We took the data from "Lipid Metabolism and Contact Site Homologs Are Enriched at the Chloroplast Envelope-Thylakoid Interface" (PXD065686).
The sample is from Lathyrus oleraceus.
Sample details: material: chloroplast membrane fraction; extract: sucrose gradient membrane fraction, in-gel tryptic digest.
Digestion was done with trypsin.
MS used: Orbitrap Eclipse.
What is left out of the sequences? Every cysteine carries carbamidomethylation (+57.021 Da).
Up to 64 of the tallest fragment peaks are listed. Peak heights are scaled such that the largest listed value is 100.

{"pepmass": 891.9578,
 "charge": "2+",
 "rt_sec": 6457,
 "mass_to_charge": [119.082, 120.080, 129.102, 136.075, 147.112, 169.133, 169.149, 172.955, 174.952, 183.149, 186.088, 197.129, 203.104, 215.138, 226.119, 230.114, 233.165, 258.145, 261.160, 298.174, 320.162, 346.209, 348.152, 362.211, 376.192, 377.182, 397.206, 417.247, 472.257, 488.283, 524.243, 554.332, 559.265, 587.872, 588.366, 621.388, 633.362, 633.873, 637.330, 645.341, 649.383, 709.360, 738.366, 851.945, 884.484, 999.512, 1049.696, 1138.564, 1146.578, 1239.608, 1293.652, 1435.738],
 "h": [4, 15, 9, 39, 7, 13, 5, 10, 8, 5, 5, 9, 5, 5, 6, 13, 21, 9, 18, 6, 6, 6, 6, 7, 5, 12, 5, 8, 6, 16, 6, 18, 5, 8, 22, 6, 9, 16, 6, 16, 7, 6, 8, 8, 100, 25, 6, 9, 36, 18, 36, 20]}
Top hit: IFTQFFDPEGIAAAQK
How sure: 99%
Calculated monoisotopic mass: 1781.8988 Da
Precursor mass error: +1.2 ppm
Backbone bonds with an ion: 10 of 15
Source protein: Uncharacterized protein (KIW84_076220, A0A9D4VXI3)
Organism: Pisum sativum
Precursor neutral mass: 1781.901 Da
Annotation:
* 120.080 = imm F
* 129.102 = y1-H2O
* 147.112 = y1
* 230.114 = TQ internal
* 233.165 = a2
* 258.145 = y2-NH3
* 261.160 = b2
* 346.209 = y3
* 362.211 = b3
* 377.182 = FTQ internal
* 397.206 = PEGI internal
* 417.247 = y4
* 472.257 = b4-H2O
* 488.283 = y5
* 637.330 = b5
* 884.484 = y9
* 999.512 = y10
* 1146.578 = y11
* 1293.652 = y12